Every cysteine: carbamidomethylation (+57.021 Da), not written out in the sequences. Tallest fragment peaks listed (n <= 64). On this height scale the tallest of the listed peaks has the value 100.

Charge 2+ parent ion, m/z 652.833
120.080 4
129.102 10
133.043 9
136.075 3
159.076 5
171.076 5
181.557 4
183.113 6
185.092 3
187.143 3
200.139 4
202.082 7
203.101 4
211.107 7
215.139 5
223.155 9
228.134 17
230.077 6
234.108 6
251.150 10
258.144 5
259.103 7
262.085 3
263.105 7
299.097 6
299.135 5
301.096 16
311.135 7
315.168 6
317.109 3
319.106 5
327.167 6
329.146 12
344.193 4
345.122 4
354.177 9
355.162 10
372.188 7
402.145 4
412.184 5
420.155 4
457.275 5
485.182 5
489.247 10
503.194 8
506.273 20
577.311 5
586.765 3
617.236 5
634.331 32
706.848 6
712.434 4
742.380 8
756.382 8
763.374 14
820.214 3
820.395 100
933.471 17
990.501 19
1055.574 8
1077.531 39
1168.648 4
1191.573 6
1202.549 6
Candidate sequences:
1) LNSGIGEGAPRSF [99%]
Modifications: none; Bond coverage: 9 of 12; Protein: Glutamate receptor ionotropic, NMDA 1 (GRIN1, Q05586); Order not fixed by the main ion series: P10-F13
Identified fragments:
120.080	F immonium
200.139	a2
202.082	internal NS
211.107	b2-NH3
228.134	b2
258.144	internal SGI
259.103	internal NSG
315.168	b3
344.193	a4
354.177	b4-H2O
355.162	b4-NH3
372.188	b4
489.247	y4-NH3
506.273	y4
577.311	y5
634.331	y6
763.374	y7
820.395	y8
933.471	y9
990.501	y10
1077.531	y11
1191.573	y12

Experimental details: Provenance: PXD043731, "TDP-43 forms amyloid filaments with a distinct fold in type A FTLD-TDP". Source organism: Homo sapiens. Digestion protease: chymotrypsin. Acquired on Orbitrap Eclipse with HCD.